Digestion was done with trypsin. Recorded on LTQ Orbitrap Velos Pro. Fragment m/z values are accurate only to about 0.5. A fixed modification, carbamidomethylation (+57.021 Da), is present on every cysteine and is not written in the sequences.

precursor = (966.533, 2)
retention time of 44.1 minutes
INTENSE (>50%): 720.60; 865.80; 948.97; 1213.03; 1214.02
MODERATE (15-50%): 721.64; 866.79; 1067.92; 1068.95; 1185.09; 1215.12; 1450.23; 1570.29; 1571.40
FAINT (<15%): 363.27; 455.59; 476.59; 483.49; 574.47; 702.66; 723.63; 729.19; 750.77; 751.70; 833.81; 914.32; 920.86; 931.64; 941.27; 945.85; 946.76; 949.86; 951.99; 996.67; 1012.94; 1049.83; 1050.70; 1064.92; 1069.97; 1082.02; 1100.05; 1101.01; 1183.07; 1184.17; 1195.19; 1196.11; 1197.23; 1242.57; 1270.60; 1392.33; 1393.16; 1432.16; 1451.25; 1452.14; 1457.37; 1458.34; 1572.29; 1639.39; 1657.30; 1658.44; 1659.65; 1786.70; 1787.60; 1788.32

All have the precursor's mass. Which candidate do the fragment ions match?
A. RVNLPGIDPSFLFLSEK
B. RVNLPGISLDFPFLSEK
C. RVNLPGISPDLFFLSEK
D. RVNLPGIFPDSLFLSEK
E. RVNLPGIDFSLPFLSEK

E, i.e. RVNLPGIDFSLPFLSEK.

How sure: 99%
Assigned peaks:
mz,ion
476.59,y4
720.60,y6
833.81,y7
920.86,y8
1067.92,y9
1183.07,y10
1450.23,y13
750.77,b7
865.80,b8
1012.94,b9
1100.05,b10
1213.03,b11
729.19,b13++
1570.29,b14
1657.30,b15
702.66,y6-H2O
1049.83,y9-H2O
1432.16,y13-H2O
1082.02,b10-H2O
1639.39,b15-H2O
455.59,a4
721.64,y6 isotope
751.70,b7 isotope
866.79,b8 isotope
1068.95,y9 isotope
1101.01,b10 isotope
1214.02,b11 isotope
1451.25,y13 isotope
1571.40,b14 isotope
1658.44,b15 isotope